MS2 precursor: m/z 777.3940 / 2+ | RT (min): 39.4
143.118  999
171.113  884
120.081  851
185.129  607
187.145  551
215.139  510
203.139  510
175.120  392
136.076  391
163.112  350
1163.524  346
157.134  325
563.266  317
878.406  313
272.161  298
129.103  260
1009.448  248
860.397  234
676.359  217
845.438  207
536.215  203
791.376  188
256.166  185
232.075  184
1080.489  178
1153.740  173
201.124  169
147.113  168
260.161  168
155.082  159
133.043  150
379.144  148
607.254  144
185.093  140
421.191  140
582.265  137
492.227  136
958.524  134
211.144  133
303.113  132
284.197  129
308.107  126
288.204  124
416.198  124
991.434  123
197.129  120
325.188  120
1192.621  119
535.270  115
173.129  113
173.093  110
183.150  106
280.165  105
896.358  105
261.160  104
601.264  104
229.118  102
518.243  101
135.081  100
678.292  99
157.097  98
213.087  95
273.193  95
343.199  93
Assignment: LAAC(cam)FLDSMATLGLA (near certain, 99%)
Modifications: carbamidomethylation on C4; Monoisotopic mass: 1552.7629 Da; Mass error: +6.8 ppm; Explained intensity: 43%; Cleavages seen: 10 of 14; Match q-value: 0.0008; Peptide ends: one end was not made by the enzyme; Residues the ladder does not order: L1-A2, L6-D7, T11-L12, L14-A15
Ion assignments: immonium F at 120.081, b2 at 185.129, y2 at 203.139, b11-H2O at 1163.524, a2 at 157.134, b5 at 563.266, b8 at 878.406, internal TLG at 272.161, b9 at 1009.448, b8-H2O at 860.397, internal C(cam)FLD at 536.215, b7 at 791.376, b3 at 256.166, b10 at 1080.489, y3 at 260.161, immonium C(cam) at 133.043, internal AC(cam)F at 379.144, internal C(cam)FL at 421.191, internal AC(cam)FL at 492.227, internal AAC(cam) at 303.113, internal LGL at 284.197, b4 at 416.198, b9-H2O at 991.434, a5 at 535.270, internal ATLG at 343.199

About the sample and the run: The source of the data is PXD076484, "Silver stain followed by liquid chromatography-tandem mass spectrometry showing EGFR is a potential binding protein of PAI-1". Biological source: Homo sapiens. The sample: strain: Panc-1; material: pancreatic ductal adenocarcinoma cells; treatment: pull-down with bait Flag-PAI-1; extract: anti-Flag immunoprecipitate. Digest: trypsin. How were the spectra acquired? On Q Exactive Plus, using HCD.